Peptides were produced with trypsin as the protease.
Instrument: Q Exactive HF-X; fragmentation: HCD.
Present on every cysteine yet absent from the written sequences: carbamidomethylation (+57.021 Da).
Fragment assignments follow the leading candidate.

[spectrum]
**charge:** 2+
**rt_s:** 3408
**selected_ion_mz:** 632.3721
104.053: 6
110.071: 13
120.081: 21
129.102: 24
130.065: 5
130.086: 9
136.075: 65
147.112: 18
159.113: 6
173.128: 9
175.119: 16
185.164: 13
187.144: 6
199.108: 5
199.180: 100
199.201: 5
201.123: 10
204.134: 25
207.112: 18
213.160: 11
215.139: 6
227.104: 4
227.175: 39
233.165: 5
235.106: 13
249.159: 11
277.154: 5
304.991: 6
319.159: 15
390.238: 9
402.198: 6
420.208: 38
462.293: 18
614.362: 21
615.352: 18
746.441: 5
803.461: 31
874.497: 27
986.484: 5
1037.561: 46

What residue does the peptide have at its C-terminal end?
Lysine (K).

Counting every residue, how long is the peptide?
12 residues.

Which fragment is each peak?
y1: 147.112
y4: 462.293
y7: 746.441
y8: 803.461
y9: 874.497
y10: 1037.561
b2: 227.175
b3: 390.238
y1-18: 129.102
y1-17: 130.086
a2: 199.180
int(VT-28): 173.128
int(TI-28): 187.144
int(VT): 201.123
int(YA-28): 207.112
int(TI): 215.139
int(YA): 235.106
int(IY-28): 249.159
int(IY): 277.154
imm. Y: 136.075

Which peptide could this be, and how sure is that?
LIYAGNAVTTIK
Certainty: firm, 99%

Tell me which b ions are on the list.
b2 and b3.

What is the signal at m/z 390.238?
At m/z 390.238: b3, corresponding to the first 3 residues (LIY), charge 1+.

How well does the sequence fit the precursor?
+4.9 ppm, based on a calculated m/z of 632.3690.

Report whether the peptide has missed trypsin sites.
Missed cleavages: none.